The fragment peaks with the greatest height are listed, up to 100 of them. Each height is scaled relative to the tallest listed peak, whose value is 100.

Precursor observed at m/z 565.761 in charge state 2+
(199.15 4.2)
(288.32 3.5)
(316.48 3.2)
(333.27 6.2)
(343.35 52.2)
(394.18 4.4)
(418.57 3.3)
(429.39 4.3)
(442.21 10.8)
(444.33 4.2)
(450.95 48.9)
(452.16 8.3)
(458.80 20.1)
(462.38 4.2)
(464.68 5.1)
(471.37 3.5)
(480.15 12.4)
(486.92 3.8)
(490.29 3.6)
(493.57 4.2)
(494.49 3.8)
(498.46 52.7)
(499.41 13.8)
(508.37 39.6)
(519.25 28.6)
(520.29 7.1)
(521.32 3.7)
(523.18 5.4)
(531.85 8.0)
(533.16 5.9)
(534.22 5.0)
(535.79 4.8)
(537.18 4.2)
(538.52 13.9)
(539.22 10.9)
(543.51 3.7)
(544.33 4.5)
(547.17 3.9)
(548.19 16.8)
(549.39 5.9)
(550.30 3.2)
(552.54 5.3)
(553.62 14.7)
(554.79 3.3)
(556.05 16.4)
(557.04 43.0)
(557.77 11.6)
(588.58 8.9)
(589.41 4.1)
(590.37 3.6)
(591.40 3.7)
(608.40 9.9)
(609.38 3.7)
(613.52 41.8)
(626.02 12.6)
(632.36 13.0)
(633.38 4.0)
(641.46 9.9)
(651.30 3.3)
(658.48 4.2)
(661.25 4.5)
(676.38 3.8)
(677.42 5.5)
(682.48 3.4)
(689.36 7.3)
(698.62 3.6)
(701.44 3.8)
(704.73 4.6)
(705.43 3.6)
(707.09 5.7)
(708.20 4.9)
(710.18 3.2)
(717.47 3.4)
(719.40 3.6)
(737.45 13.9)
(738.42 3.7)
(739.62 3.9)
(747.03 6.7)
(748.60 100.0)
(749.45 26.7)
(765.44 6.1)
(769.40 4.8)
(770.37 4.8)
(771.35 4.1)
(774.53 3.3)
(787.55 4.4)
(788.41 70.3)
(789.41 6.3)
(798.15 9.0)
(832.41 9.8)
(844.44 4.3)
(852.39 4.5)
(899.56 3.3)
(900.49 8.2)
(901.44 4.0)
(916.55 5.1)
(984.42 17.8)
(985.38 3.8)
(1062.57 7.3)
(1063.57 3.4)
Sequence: DDYEKFWK (confident)
Formula: C54H71N11O16; Calculated monoisotopic mass: 1129.5080 Da; Bond coverage: 7 of 7; Measured neutral mass: 1129.507 Da; Residues the ladder does not order: none
Fragment assignments: y2 = 333.27; b3 = 394.18; y6 2+ = 450.95; y3 = 480.15; y7 2+ = 508.37; b4 = 523.18; prec-H2O 2+ = 557.04; y4 = 608.40; y4 iso1 = 609.38; b5 = 651.30; y5-H2O = 719.40; y5 = 737.45; y5 iso1 = 738.42; b6 = 798.15; y6 = 900.49; y6 iso1 = 901.44; b7 = 984.42; b7 iso1 = 985.38

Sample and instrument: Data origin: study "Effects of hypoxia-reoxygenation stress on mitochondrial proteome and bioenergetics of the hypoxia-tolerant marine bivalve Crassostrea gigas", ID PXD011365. The sample derives from Magallana gigas. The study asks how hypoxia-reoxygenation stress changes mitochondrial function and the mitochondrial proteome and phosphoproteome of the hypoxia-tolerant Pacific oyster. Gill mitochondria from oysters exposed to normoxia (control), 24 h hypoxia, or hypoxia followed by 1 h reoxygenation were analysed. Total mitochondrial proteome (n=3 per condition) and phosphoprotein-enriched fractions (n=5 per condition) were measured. Protein cleavage by trypsin. Dissociation method: CID. MS2 resolution: low (0.5 m/z tolerance).